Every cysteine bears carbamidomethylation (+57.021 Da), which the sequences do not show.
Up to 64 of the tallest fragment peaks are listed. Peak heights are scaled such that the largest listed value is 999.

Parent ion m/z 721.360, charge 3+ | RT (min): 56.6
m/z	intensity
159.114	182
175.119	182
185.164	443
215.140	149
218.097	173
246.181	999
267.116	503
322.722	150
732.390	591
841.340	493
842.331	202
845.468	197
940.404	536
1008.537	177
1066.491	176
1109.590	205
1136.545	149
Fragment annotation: [(215.140, "int LT"), (246.181, "y2"), (267.116, "a2"), (732.390, "y6"), (841.340, "b7"), (845.468, "y7"), (940.404, "b8"), (1008.537, "y8"), (1109.590, "y9")]
Best hit: M[Oxidation]FKDSSEVLTYIKENDVK [probable]
PTMs: oxidation on M1; Cleavages seen: 7 of 17; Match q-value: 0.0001; Protein: Type I glutamate--ammonia ligase (glnA, A0ACD4BAB0); Position in protein: 1-18; Neutral mass: 2161.058 Da

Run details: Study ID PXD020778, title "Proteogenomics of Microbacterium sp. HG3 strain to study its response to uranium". Taxon: Microbacterium sp. Conditions of this sample: strain: HG3. The protease used was trypsin. Which instrument? Q Exactive HF.